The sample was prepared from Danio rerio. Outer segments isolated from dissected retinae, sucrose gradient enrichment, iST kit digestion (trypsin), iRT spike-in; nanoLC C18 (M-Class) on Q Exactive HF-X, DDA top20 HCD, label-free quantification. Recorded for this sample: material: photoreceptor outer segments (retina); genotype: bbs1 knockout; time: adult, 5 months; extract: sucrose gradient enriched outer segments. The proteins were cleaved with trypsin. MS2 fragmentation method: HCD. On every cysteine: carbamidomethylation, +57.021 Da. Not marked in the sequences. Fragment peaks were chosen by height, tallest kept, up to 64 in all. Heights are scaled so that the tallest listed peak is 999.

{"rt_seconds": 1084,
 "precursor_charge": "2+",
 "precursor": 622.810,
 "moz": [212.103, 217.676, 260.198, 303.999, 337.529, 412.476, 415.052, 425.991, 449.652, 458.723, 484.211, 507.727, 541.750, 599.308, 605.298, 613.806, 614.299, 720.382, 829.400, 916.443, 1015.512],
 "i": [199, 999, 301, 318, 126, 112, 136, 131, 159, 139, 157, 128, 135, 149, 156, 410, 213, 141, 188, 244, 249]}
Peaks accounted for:
260.198  y2+ +LK
599.308  y5+ +HSD
829.400  y7+ +TE
916.443  y8+ +S
458.723  y8++
1015.512  y9+ +V
212.103  b2-H2O+
484.211  b9-H2O++
613.806  parent-H2O++
614.299  parent-NH3++
Best candidate: QTVSTEHSDLK, very strong, 99%
PTMs: none
Elemental formula: C51H85N15O21
Theoretical neutral mass: 1243.6044 Da
Matched intensity: 47%
Protein: Src substrate cortactin (cttn, A0AB13ABE6)
Protein positions: 59-69
Taxon: Danio rerio
Measured neutral mass: 1243.605 Da